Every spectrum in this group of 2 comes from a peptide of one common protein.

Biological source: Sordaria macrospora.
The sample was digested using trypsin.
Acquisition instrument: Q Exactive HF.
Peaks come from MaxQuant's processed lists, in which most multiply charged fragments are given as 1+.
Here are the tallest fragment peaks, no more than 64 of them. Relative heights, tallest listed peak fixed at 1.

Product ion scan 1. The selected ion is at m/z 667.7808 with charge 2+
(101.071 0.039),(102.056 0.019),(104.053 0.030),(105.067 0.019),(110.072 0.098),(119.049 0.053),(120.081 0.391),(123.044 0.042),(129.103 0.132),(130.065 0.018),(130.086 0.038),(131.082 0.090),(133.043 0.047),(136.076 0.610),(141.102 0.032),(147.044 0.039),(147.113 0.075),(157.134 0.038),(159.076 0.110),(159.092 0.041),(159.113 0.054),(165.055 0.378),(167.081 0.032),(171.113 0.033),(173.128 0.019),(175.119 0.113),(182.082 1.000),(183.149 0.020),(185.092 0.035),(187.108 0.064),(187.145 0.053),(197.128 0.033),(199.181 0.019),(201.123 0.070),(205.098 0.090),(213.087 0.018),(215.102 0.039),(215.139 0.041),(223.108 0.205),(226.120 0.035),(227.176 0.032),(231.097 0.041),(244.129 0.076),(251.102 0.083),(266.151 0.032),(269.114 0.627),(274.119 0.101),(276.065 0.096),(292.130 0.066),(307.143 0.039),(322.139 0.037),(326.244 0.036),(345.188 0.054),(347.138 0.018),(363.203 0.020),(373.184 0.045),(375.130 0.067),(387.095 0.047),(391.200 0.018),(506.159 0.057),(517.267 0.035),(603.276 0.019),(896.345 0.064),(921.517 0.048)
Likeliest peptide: FGSVTEC(cam)DVASY - 0.99
Fragment matches: 102.06: imm. E, 120.08: imm. F, 131.08: int AS-CO, 133.04: imm. C(cam), 136.08: imm. Y, 159.08: int AS, 159.11: int SV-CO, 171.11: int VA, 173.13: int VT-CO, 182.08: y1, 187.11: int SV, 201.12: int VT, 205.10: b2, 213.09: int TE-H2O, 215.10: int DV, 226.12: int GSV-H2O, 231.10: int TE, 244.13: int GSV, 251.10: y2-H2O, 269.11: y2, 274.12: b3-H2O, 276.07: int C(cam)D, 292.13: b3, 322.14: y3-H2O, 363.20: a4, 373.18: b4-H2O, 391.20: b4, 506.16: int TEC(cam)D, 603.28: b6-H2O, 896.35: b8

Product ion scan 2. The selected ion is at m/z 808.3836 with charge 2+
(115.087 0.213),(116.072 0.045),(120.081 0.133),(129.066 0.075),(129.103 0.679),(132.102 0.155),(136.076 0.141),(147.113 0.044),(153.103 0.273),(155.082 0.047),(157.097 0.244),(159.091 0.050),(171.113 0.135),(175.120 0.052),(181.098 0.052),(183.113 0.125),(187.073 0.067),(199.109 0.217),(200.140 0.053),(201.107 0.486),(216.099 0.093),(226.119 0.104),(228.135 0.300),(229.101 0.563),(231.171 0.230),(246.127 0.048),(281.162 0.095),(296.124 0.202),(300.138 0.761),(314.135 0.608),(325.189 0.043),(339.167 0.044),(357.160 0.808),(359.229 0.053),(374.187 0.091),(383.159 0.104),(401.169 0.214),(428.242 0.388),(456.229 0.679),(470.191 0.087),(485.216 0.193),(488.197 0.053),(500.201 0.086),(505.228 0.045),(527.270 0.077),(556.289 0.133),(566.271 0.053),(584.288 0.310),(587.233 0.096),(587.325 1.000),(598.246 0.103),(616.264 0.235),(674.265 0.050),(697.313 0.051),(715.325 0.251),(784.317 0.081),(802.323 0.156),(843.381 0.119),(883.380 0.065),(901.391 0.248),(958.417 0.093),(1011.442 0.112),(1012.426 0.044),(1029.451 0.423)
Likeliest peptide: ADPTDSSQVGAPMAGVL - 0.99
Fragment matches: 132.10: y1, 187.07: b2, 226.12: int GAP, 228.14: int VGA, 231.17: y2, 296.12: int DPT-H2O, 300.14: int APM, 314.14: int DPT, 325.19: int VGAP, 357.16: int GAPM, 359.23: y4, 401.17: int PTDS, 456.23: int PMAGV, 488.20: int PTDSS, 500.20: b5, 587.23: b6, 587.33: y6, 674.27: b7, 784.32: b8-H2O, 802.32: b8, 883.38: b9-H2O, 901.39: b9, 958.42: b10, 1011.44: b11-H2O, 1012.43: b11-NH3, 1029.45: b11

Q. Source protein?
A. Pyruvate carboxylase (SMACR_05967, A0A8S8ZUM7).

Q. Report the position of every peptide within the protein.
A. FGSVTECDVASY (968-979), ADPTDSSQVGAPMAGVL (1074-1090).

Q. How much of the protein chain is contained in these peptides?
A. covered=29; length=1153 residues; coverage=3%